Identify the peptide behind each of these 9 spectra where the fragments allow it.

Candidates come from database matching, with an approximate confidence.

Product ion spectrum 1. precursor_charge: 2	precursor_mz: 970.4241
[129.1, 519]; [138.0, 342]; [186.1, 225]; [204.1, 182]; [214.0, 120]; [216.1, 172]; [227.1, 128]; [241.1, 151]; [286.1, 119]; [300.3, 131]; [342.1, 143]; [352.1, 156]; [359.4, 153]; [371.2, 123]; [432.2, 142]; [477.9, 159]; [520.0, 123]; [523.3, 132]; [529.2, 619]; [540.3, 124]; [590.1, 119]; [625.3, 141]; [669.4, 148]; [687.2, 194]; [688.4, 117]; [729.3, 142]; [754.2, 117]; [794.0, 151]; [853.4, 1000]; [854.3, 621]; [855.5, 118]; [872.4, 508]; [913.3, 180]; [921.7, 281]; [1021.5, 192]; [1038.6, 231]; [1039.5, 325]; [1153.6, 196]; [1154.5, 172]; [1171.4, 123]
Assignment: none found

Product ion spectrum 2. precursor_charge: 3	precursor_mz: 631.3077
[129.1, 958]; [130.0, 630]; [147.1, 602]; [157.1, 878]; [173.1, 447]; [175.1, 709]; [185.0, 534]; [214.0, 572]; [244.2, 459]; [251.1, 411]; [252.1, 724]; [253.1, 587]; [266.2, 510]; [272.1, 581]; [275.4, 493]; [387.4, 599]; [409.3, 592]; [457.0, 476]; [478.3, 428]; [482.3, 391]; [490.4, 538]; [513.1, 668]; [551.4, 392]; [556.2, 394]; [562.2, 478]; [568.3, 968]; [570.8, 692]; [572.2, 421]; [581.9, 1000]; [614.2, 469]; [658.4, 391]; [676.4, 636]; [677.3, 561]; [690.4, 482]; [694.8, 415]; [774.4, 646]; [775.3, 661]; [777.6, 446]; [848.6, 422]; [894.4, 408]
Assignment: ALPGPSTQPPATPTS[Phospho]PHR (high) / ALPGPSTQPPATPT[Phospho]SPHR (very low)
The peaks do not settle the modification site.
Monoisotopic mass: 1890.8989 Da
Mass error: +1.2 ppm
Matched intensity: 22%
Stretches of unproven order: A1-L2, P3-G4, P5-Q8, P9-T12, P13-S15, P16-H17
Fragment ions for the first candidate:
175.1  y1+
409.3  y3+
774.4  y6+
570.8  y10++
777.6  y14++
185.0  b2+
478.3  y4-H3PO4+
157.1  a2+ or y1-H2O+

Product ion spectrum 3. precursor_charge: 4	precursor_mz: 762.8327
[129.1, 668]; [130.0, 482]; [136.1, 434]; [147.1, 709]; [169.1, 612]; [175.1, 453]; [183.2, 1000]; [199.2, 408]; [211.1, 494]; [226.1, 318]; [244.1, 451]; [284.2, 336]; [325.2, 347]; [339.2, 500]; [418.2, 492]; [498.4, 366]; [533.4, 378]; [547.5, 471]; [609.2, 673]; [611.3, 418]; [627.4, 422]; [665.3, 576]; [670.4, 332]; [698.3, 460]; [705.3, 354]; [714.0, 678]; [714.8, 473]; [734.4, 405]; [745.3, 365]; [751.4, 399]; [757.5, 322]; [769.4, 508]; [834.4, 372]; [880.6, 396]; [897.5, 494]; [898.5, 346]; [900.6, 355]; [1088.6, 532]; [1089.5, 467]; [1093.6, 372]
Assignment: unassigned

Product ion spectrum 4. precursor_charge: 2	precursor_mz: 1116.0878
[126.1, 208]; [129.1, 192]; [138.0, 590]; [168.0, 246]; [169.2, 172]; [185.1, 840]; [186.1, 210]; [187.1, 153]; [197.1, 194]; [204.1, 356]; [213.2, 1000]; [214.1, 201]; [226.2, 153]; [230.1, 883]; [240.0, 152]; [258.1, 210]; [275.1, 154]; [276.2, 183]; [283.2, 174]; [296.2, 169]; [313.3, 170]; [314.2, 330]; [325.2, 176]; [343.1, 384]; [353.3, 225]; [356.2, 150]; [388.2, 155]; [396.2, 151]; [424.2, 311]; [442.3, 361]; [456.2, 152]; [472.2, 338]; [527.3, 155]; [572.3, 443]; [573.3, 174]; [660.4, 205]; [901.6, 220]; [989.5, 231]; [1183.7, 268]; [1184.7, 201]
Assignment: no confident match

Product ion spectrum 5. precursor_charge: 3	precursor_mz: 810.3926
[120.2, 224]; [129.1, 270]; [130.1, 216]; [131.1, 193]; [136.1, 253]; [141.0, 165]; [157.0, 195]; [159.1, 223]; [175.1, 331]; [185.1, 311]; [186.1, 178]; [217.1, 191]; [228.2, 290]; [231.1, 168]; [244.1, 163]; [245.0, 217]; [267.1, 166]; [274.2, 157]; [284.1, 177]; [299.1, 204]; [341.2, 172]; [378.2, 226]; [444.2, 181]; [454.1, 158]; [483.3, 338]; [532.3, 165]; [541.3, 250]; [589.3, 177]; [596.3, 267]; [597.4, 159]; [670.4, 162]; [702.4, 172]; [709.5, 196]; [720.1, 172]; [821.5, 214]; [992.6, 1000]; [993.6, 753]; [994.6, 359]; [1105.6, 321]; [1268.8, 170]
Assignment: SAS[Phospho]AEAANEIHYIPSVLIGGHGR (moderate) / S[Phospho]ASAEAANEIHYIPSVLIGGHGR (very low)
The peaks do not settle the modification site.
Fragment ions for the first candidate:
175.1  y1+
185.1  y3++
483.3  y5+
596.3  y6+
709.5  y7+
992.6  y10+
1105.6  y11+
1268.8  y12+
702.4  y20+++
159.1  b2+
157.0  y1-H2O+
141.0  b2-H2O+
228.2  b3-H3PO4+
532.3  b11-H3PO4++
670.4  b13-H3PO4++
136.1  imm(Y)
993.6  y10+ iso1

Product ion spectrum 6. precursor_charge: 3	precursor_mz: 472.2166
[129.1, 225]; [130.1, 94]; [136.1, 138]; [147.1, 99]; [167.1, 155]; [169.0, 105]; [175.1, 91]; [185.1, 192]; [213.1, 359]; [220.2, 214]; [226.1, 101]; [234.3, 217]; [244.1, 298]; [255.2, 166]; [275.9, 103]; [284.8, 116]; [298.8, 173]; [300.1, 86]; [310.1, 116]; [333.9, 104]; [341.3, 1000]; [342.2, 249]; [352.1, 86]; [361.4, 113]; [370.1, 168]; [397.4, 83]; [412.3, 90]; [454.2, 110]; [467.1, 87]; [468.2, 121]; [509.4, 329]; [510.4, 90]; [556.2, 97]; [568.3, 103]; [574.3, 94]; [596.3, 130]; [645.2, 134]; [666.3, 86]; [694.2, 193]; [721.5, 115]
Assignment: SGRS[Phospho]PEPDPAPPK (high)
Monoisotopic mass: 1413.6290 Da
Mass error: -0.7 ppm
Matched intensity: 51%
Stretches of unproven order: S1-S4, P5-E6, P7-D8
Fragment ions:
147.1  y1+
244.1  y2+
341.3  y3+
412.3  y4+
509.4  y5+
255.2  y5++
721.5  y7+
361.4  y7++
468.2  b4+
694.2  b6+
129.1  y1-H2O+
234.3  b5-H3PO4++
596.3  b6-H3PO4+
298.8  b6-H3PO4++
510.4  y5+ iso1

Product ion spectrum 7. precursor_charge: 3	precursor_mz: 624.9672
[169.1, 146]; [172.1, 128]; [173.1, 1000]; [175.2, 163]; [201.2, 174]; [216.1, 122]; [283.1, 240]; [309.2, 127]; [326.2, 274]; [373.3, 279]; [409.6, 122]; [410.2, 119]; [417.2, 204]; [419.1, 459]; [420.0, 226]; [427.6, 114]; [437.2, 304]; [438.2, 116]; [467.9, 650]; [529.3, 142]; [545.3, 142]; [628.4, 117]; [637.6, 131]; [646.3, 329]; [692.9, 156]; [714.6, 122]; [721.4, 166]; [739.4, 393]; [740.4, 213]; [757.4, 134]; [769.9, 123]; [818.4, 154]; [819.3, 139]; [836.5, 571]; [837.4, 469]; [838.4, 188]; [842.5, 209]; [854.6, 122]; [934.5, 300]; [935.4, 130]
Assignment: unassigned

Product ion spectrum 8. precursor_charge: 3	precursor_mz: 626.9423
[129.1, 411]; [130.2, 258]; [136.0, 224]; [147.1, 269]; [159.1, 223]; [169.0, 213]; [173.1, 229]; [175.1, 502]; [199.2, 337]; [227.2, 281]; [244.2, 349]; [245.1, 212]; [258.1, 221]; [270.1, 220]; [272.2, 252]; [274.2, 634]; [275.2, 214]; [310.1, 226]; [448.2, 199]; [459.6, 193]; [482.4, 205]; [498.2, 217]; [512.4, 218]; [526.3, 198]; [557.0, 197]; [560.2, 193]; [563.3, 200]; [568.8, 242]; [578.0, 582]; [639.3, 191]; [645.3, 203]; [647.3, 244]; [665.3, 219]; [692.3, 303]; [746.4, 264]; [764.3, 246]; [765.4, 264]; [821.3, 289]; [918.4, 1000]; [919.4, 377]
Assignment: GQS[Phospho]PPESVVPEESSDVR (low) / GQSPPES[Phospho]VVPEESSDVR (low)
The peaks do not settle the modification site.
Fragment ions for the first candidate:
175.1  y1+
274.2  y2+
563.3  y5+
692.3  y6+
821.3  y7+
918.4  y8+
459.6  y8++
169.0  b2-NH3+
665.3  b7-H3PO4+
764.3  y14++ or b8-H3PO4+
919.4  y8+ iso1

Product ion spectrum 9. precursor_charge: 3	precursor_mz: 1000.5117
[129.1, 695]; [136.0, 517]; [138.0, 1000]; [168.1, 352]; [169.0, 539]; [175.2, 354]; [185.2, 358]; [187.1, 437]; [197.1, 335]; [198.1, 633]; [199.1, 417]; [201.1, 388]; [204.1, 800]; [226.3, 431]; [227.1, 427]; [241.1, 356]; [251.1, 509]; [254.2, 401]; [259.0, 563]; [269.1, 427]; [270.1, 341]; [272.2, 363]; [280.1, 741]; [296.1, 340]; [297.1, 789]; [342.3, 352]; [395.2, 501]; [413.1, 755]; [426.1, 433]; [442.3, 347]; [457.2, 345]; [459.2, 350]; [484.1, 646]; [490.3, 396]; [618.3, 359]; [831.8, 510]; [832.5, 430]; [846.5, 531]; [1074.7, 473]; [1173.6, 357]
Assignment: none found

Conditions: The sample material stems from Mus musculus. Acquisition was done on Orbitrap Fusion Lumos. Fragment masses are of low resolution, good to about 0.5 m/z.